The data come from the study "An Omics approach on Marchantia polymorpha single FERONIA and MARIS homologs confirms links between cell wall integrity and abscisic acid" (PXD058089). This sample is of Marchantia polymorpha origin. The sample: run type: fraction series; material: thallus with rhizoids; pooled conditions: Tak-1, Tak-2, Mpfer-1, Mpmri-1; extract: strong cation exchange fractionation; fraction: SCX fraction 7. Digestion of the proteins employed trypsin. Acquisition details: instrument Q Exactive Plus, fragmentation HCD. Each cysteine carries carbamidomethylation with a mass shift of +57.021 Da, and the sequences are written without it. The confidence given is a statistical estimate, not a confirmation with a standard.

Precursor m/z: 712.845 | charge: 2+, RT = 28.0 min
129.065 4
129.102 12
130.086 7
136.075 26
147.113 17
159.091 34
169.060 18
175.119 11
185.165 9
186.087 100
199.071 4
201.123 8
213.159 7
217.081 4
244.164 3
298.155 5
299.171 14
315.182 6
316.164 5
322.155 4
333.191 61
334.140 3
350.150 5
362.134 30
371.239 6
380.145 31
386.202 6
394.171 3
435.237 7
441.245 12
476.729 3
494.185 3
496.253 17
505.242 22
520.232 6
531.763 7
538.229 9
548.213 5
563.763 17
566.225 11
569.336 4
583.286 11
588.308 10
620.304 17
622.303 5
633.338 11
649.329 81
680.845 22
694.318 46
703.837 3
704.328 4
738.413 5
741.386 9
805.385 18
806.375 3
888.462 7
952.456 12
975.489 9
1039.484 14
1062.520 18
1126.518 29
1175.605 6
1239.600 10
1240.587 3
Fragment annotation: 129.102 y1-H2O+ | 130.086 y1-NH3+ | 147.113 y1+ | 169.060 b2-NH3+ | 186.087 b2+ | 299.171 b3+ | 334.140 y3-NH3+ | 386.202 b4+ | 441.245 y5-CH4SO+ | 476.729 y9++ | 505.242 y5+ | 531.763 y11-CH4SO++ | 563.763 y11++ | 569.336 y6-CH4SO+ | 620.304 b6+ | 633.338 y6+ | 680.845 p-CH4SO++ | 703.837 p-H2O++ | 704.328 p-NH3++ | 741.386 y8-CH4SO+ | 805.385 y8+ | 888.462 y9-CH4SO+ | 952.456 y9+ | 975.489 y10-CH4SO+ | 1039.484 y10+ | 1062.520 y11-CH4SO+ | 1126.518 y11+ | 1175.605 y12-CH4SO+ | 1239.600 y12+
Putative IDs:
1. GQISSFGDKPGGM(ox)K (near certain)
Modifications: oxidation on M13; Theoretical neutral mass: 1423.6766 Da; Share of listed intensity explained: 47%; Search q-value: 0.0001; From protein: Elongation factor G, chloroplastic (AXG93_4577s1040, A0A176W5Y1); Organism: Marchantia polymorpha